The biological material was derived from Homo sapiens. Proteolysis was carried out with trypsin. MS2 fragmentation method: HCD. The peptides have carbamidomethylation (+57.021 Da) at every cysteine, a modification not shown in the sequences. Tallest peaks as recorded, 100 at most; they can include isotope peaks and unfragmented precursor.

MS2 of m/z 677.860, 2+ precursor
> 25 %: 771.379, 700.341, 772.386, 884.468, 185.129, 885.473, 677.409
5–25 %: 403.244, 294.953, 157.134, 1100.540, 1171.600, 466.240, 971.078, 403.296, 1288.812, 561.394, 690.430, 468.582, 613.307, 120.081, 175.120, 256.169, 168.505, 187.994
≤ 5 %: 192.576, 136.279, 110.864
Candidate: LAANTIASFSGFR - 0.99
Calculated monoisotopic mass: 1353.7041 Da
Protein match: Transmembrane protein 200A (TMEM200A, Q86VY9)
Protein's organism: Homo sapiens
Neutral mass: 1353.705 Da
Order not fixed by the main ion series: L1-A2, N4-T5, S10-F12
Ion assignments:
m/z 175.120: y1
m/z 466.240: y4
m/z 613.307: y5
m/z 700.341: y6
m/z 771.379: y7
m/z 884.468: y8
m/z 185.129: b2
m/z 256.169: b3
m/z 157.134: a2
m/z 120.081: F immonium
m/z 772.386: y7 isotope
m/z 885.473: y8 isotope